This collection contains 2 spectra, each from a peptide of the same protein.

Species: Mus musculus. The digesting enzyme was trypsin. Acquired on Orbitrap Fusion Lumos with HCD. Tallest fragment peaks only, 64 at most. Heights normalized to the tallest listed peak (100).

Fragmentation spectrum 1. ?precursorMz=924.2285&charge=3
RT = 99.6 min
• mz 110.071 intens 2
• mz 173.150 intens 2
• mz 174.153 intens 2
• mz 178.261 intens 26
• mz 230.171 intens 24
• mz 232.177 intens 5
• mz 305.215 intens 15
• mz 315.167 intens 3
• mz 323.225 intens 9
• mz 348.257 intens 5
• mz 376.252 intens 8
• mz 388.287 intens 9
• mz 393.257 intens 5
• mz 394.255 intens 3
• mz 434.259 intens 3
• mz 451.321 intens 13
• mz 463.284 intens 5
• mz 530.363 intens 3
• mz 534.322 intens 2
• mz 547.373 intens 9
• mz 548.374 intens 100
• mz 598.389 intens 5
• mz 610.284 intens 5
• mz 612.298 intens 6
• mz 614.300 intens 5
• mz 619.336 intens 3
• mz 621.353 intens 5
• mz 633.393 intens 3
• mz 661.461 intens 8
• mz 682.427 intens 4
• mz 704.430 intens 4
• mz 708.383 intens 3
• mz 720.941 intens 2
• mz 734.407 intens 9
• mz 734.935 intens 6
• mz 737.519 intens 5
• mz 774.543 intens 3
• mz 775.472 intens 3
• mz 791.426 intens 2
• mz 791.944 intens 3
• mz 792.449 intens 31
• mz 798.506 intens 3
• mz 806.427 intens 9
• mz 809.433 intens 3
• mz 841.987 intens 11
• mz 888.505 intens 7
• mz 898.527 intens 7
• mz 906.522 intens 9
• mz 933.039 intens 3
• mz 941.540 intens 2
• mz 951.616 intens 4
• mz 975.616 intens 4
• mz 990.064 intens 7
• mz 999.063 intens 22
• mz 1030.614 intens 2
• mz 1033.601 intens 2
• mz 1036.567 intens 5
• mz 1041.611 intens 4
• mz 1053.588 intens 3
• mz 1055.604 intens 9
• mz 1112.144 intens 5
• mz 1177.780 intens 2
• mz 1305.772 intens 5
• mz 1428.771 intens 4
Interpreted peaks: 451.321 y1 +K[TMTpro], 548.374 y2 +P, 661.461 y3 +I, 774.543 y4 +L, 975.616 y6 +SN, 376.252 b1 +[TMTpro]-A, 463.284 b2 +S, 534.322 b3 +A, 621.353 b4 +S, 708.383 b5 +S, 809.433 b6 +T, 1036.567 b8 +NL, 734.935 b9 2+ +K[TMTpro], 792.449 b10 2+ +D, 841.987 b11 2+ +V, 898.527 b12 2+ +L, 999.063 b14 2+ +SN, 1055.604 b15 2+ +L, 1112.144 b16 2+ +I, 530.363 y2-H2O, 791.426 b6-H2O, 933.039 b13-H2O 2+, 990.064 b14-H2O 2+, 348.257 a1, 315.167 internal LSN, 305.215 cleaved tag
Interpretation: [TMTpro]-ASASSTNLK[TMTpro]DVLSNLIPK[TMTpro]
Reliability: 99%

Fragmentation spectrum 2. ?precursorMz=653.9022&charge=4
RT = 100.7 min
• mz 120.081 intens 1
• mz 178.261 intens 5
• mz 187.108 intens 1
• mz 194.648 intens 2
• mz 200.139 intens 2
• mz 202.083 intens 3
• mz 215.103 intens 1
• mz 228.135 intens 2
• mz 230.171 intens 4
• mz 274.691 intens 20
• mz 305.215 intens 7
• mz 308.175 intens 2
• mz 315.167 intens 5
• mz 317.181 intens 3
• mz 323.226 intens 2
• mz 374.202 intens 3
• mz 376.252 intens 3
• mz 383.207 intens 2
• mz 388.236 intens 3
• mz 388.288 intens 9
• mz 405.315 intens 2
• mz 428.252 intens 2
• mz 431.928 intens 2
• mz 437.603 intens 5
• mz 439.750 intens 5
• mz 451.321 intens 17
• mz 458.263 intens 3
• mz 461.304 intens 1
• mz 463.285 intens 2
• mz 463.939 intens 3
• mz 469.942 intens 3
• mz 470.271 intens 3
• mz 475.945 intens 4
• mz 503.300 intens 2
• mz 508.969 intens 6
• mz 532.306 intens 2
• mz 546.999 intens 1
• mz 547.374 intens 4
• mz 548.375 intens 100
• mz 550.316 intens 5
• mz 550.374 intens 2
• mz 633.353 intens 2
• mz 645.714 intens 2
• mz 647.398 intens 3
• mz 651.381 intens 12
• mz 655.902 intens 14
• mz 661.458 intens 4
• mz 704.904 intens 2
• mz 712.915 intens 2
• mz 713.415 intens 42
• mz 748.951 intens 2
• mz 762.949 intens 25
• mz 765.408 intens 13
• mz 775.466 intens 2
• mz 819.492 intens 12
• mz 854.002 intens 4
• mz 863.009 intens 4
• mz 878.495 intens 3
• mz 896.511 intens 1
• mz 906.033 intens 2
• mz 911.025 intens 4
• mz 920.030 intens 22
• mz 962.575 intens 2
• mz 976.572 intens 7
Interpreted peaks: 451.321 y1 +K[TMTpro], 548.375 y2 +P, 274.691 y2 2+, 661.458 y3 +I, 376.252 b1 +[TMTpro]-A, 463.285 b2 +S, 550.316 b3 +S, 765.408 b5 +TN, 878.495 b6 +L, 655.902 b7 2+ +K[TMTpro], 713.415 b8 2+ +D, 762.949 b9 2+ +V, 819.492 b10 2+ +L, 863.009 b11 2+ +S, 920.030 b12 2+ +N, 976.572 b13 2+ +L, 532.306 b3-H2O, 633.353 b4-H2O, 704.904 b8-NH3 2+, 854.002 b11-H2O 2+, 911.025 b12-H2O 2+, 187.108 internal DV-CO, 200.139 internal NL-CO, 202.083 internal SN, 215.103 internal DV, 228.135 internal NL, 315.167 internal LSN, 428.252 internal LSNL, 775.466 internal NLK[TMTpro]D, 305.215 cleaved tag
Interpretation: [TMTpro]-ASSTNLK[TMTpro]DVLSNLIPK[TMTpro]
Reliability: 99%

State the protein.
Citrate synthase, mitochondrial (Cs, Q9CZU6).

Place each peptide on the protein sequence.
ASASSTNLKDVLSNLIPK (26-43), ASSTNLKDVLSNLIPK (28-43).

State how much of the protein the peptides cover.
Covered residues: 18/464 (4%).